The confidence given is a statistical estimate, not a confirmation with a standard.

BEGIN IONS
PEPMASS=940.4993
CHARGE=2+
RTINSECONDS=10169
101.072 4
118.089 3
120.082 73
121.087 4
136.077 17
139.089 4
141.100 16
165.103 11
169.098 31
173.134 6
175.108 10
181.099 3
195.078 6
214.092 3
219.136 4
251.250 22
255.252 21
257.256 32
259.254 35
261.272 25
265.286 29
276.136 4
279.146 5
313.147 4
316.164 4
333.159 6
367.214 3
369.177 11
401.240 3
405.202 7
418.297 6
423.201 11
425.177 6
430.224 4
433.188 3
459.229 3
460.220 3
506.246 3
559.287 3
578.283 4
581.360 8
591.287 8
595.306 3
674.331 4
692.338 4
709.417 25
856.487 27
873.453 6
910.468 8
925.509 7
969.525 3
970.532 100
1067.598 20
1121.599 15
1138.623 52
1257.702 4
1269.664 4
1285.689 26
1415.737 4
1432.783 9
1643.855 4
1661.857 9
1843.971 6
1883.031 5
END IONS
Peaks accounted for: immonium Q 101.07 | immonium F 120.08 | immonium F iso1 121.09 | immonium Y 136.08 | int. PA 169.10 | y2 219.14 | int. QF 276.14 | int. PAF 316.16 | b1 418.30 | int. FFQ 423.20 | y4-H2O 430.22 | y5-NH3 578.28 | b2 581.36 | y5 595.31 | int. PAFFQT 692.34 | b3 709.42 | b4 856.49 | y8 910.47 | b5 970.53 | b6 1067.60 | b7-NH3 1121.60 | b7 1138.62 | a8 1257.70 | b8 1285.69 | b9-NH3 1415.74 | b11-H2O 1643.86 | b11 1661.86
Peptide matches:
- (+304.21)-LYQFNPAFFQTTV: firm, 99%
Modifications: a TMTpro tag on the N-terminus; Theoretical neutral mass: 1878.9841 Da; Intensity explained: 58%; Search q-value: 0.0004; Neutral mass: 1878.984 Da; Termini: one end was not made by the enzyme; Order taken from the database: F9-T11, T12-V13

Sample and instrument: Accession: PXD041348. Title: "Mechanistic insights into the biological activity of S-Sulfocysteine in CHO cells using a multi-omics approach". Source organism: Cricetulus griseus. Experimental condition: run type: fraction series; strain: CHO-K1 GS; material: cells; extract: tryptic peptides, high pH reversed-phase fraction; fraction: fraction 4. The protease used was trypsin. Acquisition was done on timsTOF Pro.